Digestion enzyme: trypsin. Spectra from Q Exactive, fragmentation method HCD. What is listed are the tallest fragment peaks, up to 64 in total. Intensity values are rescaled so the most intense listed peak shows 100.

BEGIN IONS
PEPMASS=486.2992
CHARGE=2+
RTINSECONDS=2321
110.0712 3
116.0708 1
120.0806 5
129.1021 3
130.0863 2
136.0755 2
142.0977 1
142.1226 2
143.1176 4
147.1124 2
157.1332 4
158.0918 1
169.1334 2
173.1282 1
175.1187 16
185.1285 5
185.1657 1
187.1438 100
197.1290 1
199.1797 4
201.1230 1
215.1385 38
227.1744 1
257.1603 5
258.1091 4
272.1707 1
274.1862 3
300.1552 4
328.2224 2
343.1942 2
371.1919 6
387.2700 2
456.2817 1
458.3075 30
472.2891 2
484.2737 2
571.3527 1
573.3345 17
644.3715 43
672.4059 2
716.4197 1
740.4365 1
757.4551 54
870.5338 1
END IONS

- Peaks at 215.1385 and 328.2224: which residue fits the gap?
  The gap comes to 113.0839. The residue that fits is leucine or isoleucine (L/I), residue mass 113.0841.

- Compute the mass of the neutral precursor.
  970.584 Da, the result of (m/z minus 1.00728) times 2.

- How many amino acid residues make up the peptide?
  9 residues in total.

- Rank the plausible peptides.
  TLIADAIVR, very high, 99%

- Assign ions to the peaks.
  y_1 +R 175.12, y_2 +V 274.19, y_3 +I 387.27, y_4 +A 458.31, y_5 +D 573.33, y_6 +A 644.37, y_7 +I 757.46, y_8 +L 870.53, b_2 +TL 215.14, b_3 +I 328.22, y_1-NH3 158.09, y_2-NH3 257.16, b_2-H2O 197.13, a_2 187.14, internal IA-CO 157.13, internal IA 185.13, internal LI-CO 199.18, internal LI 227.17, internal ADA 258.11, internal IAD 300.16, internal IADA 371.19

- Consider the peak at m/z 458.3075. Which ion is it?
  The identity of the m/z 458.3075 peak is y_4: the last 4 residues (AIVR), charge 1+.

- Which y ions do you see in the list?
  y1, y2, y3, y4, y5, y6, y7 and y8.

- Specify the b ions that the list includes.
  b2 and b3.

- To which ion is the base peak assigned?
  At m/z 187.1438: a_2, corresponding to the first 2 residues (TL), charge 1+, minus CO.